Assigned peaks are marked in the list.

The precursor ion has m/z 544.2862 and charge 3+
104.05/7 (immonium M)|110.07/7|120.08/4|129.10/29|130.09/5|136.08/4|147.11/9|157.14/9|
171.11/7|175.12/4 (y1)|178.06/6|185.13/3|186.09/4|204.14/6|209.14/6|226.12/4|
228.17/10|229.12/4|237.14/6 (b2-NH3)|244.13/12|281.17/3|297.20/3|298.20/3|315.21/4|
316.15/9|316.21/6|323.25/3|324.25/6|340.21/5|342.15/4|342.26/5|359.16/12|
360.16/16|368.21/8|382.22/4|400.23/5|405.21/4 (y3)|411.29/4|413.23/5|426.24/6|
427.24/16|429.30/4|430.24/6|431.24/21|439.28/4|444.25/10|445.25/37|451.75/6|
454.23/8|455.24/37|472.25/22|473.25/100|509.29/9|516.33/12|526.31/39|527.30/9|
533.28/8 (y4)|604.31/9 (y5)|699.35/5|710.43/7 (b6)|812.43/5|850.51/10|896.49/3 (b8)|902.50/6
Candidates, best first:
1. RPIITEAS[+27.9949]MAQTER (prob. 40%)

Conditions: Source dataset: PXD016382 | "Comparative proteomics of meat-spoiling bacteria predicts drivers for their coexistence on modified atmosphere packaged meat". Cleavage enzyme: trypsin. Instrument = Q Exactive HF-X; fragmentation = HCD.